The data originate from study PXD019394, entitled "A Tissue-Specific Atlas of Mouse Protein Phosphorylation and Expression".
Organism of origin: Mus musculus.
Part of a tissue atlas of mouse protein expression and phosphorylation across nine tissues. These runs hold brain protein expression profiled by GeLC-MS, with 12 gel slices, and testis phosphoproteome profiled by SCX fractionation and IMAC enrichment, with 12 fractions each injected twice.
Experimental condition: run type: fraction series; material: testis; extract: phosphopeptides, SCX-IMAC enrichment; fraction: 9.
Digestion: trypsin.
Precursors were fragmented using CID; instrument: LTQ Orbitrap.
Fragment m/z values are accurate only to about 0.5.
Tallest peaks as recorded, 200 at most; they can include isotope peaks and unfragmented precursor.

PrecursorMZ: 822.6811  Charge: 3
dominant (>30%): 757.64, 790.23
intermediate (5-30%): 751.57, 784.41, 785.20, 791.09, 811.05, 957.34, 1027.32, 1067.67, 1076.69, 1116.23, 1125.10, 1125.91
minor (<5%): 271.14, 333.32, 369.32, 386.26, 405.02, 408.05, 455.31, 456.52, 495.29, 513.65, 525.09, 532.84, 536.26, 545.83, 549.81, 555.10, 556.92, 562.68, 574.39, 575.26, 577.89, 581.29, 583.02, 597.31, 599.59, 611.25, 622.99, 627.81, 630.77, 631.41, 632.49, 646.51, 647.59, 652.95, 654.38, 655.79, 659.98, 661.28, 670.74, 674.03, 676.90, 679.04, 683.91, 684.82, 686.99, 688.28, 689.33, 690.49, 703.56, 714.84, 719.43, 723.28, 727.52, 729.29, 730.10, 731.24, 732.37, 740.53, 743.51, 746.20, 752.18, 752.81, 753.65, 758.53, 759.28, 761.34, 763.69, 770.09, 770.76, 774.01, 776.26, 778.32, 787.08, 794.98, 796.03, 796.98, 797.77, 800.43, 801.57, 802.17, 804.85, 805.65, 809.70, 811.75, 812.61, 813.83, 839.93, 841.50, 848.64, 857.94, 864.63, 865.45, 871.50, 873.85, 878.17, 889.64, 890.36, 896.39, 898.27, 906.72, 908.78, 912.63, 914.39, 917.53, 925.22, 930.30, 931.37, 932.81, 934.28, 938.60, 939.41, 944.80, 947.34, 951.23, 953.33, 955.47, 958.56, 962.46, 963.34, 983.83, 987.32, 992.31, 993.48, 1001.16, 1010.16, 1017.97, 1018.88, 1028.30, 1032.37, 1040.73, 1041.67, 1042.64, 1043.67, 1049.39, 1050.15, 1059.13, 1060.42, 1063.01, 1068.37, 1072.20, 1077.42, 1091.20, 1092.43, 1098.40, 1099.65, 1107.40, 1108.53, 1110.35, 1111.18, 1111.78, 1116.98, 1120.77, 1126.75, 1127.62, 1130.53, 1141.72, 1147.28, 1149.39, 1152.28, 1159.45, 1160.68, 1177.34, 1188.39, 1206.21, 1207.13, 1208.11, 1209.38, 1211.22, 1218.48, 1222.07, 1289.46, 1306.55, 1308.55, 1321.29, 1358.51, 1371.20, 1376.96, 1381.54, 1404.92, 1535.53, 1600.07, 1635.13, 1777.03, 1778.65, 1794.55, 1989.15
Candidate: RNDS[Phospho]S[Phospho]ELEDLSELEDLKDAK
Estimated confidence: 98%
Could also be: none close
PTMs: phosphorylation on S4 and phosphorylation on S5; Calculated mass: 2465.0248 Da; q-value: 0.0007; Protein: SWI/SNF-related matrix-associated actin-dependent regulator of chromatin subfamily A containing DEAD/H box 1 (Smarcad1, Q04692); Organism: Mus musculus; Order not fixed by the main ion series: R1-D3, S5-L7, L10-E12, L13-E14, D15-K17, A19-K20
Labelled peaks: y3 (333.32); b3 (386.26); b10-H3PO4²⁺ (611.25); y11²⁺ (630.77); b12-H3PO4²⁺ (719.43); parent-H3PO4³⁺ (790.23); b14²⁺ (889.64); b15-H3PO4²⁺ (898.27); y8 (931.37); y16²⁺ (957.34); b7 (962.46); b7 13C (963.34); b17²⁺ (1067.67); b8 (1091.20); b18²⁺ (1125.10); y10-NH3 (1130.53); b9 (1206.21); b9 13C (1207.13)